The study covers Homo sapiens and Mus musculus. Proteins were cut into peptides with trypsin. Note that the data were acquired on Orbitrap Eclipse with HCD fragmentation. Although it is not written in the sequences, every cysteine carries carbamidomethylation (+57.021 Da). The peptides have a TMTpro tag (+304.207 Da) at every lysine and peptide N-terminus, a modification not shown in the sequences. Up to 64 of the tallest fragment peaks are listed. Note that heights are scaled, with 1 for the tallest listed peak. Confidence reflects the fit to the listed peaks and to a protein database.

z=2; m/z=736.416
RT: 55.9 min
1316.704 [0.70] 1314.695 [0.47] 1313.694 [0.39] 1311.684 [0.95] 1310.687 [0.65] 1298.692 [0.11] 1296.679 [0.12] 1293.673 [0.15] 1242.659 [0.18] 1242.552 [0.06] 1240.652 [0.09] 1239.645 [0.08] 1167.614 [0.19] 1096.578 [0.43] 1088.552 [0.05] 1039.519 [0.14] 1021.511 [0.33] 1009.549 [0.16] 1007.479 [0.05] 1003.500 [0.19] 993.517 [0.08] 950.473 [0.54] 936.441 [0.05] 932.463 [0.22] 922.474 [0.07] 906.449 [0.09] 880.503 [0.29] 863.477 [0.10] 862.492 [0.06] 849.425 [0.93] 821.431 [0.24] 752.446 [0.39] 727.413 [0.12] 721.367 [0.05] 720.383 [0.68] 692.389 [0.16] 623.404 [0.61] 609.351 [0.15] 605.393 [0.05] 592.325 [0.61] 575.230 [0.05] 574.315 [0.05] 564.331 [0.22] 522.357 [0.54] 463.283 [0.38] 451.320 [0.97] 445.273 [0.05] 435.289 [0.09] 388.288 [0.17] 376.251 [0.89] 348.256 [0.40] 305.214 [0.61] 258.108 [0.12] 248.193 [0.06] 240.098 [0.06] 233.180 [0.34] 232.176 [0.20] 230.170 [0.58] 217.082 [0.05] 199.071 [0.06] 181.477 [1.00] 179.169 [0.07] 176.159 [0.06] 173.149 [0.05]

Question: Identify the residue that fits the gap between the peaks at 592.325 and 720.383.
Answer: Observed 128.058, residue mass 128.059, matched to glutamine (Q).

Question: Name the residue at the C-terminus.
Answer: The residue is lysine (K).

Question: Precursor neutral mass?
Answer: Neutral mass = 2 × (m/z − 1.00728) = 1470.817 Da.

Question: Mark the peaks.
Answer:
451.32 → y1 +K
522.36 → y2 +A
623.40 → y3 +T
752.45 → y4 +E
880.50 → y5 +Q
1009.55 → y6 +E
1096.58 → y7 +S
376.25 → b1 +A
463.28 → b2 +S
592.33 → b3 +E
720.38 → b4 +Q
849.43 → b5 +E
950.47 → b6 +T
1021.51 → b7 +A
605.39 → y3-H2O
862.49 → y5-H2O
863.48 → y5-NH3
445.27 → b2-H2O
574.32 → b3-H2O
932.46 → b6-H2O
1003.50 → b7-H2O
348.26 → a1
435.29 → a2
564.33 → a3
692.39 → a4
821.43 → a5
922.47 → a6
993.52 → a7
727.41 → prec-H2O^2
199.07 → int SE-H2O
217.08 → int SE
240.10 → int EQ-H2O
258.11 → int EQ
305.21 → tag ion

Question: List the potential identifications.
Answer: ASEQETAK
How sure: high, 99%

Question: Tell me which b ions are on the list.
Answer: b1, b2, b3, b4, b5, b6 and b7.

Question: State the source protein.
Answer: Protein ARK2N (ARK2N, Q96B23, Homo sapiens), residues 22 to 29 (other genes whose proteins hold it: 1).

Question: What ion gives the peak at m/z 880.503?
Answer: Assignment for m/z 880.503: y5, i.e. the last 5 residues (QETAK), charge 1+.

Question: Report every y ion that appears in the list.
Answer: y1, y2, y3, y4, y5, y6 and y7.